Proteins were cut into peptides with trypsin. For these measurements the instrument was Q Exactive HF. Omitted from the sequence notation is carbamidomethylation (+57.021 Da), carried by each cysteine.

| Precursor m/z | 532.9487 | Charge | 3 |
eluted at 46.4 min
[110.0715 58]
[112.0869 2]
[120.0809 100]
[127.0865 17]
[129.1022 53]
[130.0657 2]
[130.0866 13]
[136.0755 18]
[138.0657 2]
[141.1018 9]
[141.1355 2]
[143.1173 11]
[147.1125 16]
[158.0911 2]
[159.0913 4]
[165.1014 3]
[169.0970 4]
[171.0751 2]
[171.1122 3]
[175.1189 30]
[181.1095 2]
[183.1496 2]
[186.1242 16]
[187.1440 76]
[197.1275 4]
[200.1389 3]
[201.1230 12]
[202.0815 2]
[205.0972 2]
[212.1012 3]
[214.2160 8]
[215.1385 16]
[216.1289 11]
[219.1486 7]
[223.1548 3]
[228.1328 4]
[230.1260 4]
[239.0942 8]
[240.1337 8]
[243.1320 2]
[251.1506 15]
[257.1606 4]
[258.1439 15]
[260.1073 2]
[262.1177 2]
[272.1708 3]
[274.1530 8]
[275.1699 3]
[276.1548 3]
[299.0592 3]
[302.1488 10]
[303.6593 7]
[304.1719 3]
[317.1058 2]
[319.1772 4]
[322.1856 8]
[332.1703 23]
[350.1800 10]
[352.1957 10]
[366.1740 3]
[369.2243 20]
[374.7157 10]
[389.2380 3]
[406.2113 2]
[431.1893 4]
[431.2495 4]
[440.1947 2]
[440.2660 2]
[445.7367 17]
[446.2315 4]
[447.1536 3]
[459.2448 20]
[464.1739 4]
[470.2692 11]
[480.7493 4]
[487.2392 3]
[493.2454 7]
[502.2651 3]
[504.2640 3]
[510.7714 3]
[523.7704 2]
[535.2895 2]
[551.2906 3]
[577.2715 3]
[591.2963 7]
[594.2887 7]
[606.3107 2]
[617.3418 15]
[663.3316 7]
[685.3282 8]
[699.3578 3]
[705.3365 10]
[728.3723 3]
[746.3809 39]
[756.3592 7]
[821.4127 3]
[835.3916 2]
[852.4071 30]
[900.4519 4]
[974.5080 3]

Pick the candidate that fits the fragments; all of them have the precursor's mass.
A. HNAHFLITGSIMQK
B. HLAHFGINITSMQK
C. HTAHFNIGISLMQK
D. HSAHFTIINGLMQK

The answer is HLAHFGINITSMQK, option B. Matches among the b and y ions: 3 for A, 15 for B, 5 for C and 3 for D.

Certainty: confident
Ion assignments: y1 (147.11), y2 (275.17), y3 (406.21), y4 (493.25), y5 (594.29), y7 (821.41), b2 (251.15), b3 (322.19), b4 (459.24), b4²⁺ (230.13), b5 (606.31), b5²⁺ (303.66), b6 (663.33), b6²⁺ (332.17), b8²⁺ (445.74), y1-H2O (129.10), y1-NH3 (130.09), y2-H2O (257.16), y2-NH3 (258.14), y5-NH3 (577.27), b3-H2O (304.17), a2 (223.15), a4 (431.25), imm. H (110.07), imm. F (120.08)
Apparently also in the isolation window: TLFNSDIEK, charge 2, m/z 533.77; its peaks: b2 (215.14), y2 (276.15), y3 (389.24), y4 (504.26), y5 (591.30), y6 (705.34), y7 (852.41)